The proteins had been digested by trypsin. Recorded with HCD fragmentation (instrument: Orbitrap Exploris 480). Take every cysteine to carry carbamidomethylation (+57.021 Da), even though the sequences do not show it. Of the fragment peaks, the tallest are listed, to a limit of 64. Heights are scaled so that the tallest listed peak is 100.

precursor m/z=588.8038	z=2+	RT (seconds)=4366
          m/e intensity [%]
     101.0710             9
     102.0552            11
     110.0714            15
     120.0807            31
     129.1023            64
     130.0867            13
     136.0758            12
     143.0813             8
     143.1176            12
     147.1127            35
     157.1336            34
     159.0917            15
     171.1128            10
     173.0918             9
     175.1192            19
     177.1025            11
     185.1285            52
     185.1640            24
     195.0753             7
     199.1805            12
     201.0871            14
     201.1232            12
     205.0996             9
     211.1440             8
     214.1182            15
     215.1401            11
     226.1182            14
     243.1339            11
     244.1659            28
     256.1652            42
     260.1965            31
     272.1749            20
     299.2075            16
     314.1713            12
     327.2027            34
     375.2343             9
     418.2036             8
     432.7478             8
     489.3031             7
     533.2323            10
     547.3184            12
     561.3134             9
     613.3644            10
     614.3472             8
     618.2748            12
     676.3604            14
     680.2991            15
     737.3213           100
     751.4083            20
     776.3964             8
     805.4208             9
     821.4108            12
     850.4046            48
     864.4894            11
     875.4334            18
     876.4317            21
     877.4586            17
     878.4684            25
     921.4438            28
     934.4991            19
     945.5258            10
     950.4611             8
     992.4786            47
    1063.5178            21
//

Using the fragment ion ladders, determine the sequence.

At charge 2+, a precursor m/z of 588.8038 gives a neutral mass of 1175.593 Da.

Series: y; read from: C-terminus; start: water plus a proton (19.018):
y1 175.1192: +156.1014 = R
y3 418.2036: +243.0844 = a gap that fits D + Q, or E + N, or G + W (order open)
y4 533.2323: +115.0287 = D
y5 680.2991: +147.0668 = F
y6 737.3213: +57.0222 = G
y7 850.4046: +113.0833 = L/I
y8 921.4438: +71.0392 = A
y9 992.4786: +71.0348 = A
y10 1063.5178: +71.0392 = A
Delta (MH+ - last y): 113.08 = L/I

b ladder (N-terminus first), start = proton (1.007):
b2 185.1285: +184.1212 = a gap that fits A + L/I (order open)
b3 256.1652: +71.0367 = A
b4 327.2027: +71.0375 = A

Result: LAAALGFD[243.0844 Da]R, incomplete where a mass is shown. Any L could be I.

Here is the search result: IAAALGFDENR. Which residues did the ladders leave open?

- EN: calculated 243.086, observed 243.0844
Calculated mass 1175.593 Da; observed 1175.593 Da.

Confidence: almost certain
Identified fragments:
ion	m/z
y6	737.3213
b2	185.1285
y7	850.4046
y9	992.4786
b3	256.1652
a2	157.1336
b4	327.2027
imm(F)	120.0807
y8	921.4438
y10	1063.5178
y1	175.1192
a4	299.2075
y5	680.2991
internal-AAA	214.1182
imm(E)	102.0552
y4	533.2323
y3	418.2036